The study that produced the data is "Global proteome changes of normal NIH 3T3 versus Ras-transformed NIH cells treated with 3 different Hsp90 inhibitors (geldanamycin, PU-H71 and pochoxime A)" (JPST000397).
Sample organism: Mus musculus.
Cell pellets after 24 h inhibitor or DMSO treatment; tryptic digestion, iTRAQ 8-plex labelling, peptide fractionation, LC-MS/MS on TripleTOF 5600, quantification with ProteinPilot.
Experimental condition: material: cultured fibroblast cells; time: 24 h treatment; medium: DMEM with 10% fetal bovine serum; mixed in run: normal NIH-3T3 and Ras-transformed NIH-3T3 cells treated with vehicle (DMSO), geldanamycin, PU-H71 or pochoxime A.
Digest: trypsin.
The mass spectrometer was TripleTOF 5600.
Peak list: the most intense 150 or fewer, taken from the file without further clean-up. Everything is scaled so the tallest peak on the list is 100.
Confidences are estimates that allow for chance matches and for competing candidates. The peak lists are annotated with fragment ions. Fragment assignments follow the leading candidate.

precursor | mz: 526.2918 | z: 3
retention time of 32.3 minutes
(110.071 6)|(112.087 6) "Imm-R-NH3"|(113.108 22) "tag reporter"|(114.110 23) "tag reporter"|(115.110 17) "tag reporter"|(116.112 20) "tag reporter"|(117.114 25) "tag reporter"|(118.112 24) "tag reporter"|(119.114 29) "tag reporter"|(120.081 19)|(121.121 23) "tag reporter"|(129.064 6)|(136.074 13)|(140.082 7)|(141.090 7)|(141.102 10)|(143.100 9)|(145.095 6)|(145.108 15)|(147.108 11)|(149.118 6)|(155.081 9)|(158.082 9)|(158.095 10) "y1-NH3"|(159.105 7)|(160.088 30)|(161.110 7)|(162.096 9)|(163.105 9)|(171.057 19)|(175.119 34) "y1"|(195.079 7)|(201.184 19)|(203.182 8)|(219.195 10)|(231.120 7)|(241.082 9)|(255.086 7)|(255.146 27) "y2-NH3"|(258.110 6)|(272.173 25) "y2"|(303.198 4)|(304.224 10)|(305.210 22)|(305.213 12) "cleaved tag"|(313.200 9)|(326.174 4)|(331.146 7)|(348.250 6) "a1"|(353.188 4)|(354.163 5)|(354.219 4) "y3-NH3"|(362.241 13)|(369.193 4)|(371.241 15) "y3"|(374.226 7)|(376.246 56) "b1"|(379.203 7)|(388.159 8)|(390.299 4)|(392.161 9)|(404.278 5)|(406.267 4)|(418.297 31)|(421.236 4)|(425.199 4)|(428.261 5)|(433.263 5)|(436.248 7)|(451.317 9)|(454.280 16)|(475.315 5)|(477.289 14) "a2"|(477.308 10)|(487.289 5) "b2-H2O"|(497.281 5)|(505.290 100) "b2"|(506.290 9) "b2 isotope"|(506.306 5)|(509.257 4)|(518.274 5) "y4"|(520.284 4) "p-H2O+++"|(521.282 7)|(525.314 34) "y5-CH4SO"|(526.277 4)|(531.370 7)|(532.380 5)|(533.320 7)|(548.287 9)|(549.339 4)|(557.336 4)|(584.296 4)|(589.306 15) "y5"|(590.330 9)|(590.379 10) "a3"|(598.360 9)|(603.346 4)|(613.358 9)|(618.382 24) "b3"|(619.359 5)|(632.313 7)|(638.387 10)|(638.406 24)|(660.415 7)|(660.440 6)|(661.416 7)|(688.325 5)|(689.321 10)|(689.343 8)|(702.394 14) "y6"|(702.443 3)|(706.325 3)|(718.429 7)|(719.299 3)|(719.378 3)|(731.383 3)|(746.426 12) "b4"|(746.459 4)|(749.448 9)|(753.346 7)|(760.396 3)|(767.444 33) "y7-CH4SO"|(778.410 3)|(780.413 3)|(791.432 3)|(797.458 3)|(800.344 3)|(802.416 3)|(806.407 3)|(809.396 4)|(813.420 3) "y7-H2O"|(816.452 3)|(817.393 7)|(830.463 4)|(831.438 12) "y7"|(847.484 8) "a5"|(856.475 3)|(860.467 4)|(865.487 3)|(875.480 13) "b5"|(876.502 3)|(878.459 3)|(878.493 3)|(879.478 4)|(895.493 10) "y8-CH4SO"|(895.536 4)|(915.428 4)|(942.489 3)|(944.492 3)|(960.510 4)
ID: (itraq8)-AEIQELAM(ox)VPR (confidence 99%)
Modifications: an iTRAQ 8-plex tag on the N-terminus and oxidation on M8
Monoisotopic mass: 1575.8597 Da
Precursor mass error: -3.9 ppm
Explained intensity: 46%
Bond coverage: 10 of 10
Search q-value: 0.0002
Protein match: DNA-directed RNA polymerase II subunit RPB1 (Polr2a, P08775)
Species: Mus musculus